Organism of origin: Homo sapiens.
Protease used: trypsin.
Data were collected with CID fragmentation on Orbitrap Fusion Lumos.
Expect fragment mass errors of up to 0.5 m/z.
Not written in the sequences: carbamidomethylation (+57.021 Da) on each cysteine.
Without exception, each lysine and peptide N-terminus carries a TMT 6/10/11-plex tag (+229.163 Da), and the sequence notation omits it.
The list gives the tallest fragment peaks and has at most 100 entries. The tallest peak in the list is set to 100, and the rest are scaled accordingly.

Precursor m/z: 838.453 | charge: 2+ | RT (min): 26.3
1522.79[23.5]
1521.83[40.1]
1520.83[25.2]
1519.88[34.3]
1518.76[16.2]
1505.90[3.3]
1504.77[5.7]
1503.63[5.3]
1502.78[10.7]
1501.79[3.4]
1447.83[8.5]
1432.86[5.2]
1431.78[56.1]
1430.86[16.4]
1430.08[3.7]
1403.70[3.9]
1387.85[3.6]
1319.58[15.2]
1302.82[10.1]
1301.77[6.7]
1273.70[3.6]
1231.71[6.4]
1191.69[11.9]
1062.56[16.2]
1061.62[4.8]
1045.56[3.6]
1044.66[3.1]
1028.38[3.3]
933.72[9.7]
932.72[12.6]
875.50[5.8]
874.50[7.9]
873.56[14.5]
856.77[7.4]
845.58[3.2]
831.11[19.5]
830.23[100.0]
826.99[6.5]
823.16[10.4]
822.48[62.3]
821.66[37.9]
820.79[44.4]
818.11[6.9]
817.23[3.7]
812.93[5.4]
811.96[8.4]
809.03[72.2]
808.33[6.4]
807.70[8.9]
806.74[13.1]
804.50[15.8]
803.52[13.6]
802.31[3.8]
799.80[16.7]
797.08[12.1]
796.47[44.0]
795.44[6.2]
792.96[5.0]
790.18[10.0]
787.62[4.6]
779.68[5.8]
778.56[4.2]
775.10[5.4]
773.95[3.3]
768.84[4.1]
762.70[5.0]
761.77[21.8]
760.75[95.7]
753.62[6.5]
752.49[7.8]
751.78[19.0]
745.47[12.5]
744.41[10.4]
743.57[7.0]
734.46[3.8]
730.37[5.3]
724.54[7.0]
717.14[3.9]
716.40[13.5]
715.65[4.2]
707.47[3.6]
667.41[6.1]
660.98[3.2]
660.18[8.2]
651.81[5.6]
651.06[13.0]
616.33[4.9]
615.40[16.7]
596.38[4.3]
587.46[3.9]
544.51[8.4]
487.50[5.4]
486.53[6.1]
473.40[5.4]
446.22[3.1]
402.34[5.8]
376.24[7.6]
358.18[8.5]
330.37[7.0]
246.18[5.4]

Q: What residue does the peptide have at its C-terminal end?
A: R = arginine.

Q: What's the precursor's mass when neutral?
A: A neutral mass of 1674.891 Da follows from (m/z − 1.00728) × 2.

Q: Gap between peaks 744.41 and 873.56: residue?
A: Gap of 129.15 observed, consistent with residue mass 129.04 for glutamate (E).

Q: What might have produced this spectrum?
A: QQEEEKAEAR (confidence 0.99)

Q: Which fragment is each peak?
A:
246.18 → y(2)
446.22 → y(4)
803.52 → y(5)
402.34 → y(5)²⁺
932.72 → y(6)
1061.62 → y(7)
660.18 → y(9)²⁺
486.53 → b(2)
615.40 → b(3)
744.41 → b(4)
873.56 → b(5)
1430.86 → b(8)
1501.79 → b(9)
1044.66 → y(7)-NH3
651.06 → y(9)-H2O²⁺
330.37 → a(1)
587.46 → a(3)
716.40 → a(4)
358.18 → b(1) or y(3)-NH3
616.33 → b(3) iso1
874.50 → b(5) iso1

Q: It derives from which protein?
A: U3 small nucleolar RNA-interacting protein 2 (RRP9, O43818), residues 92 to 101.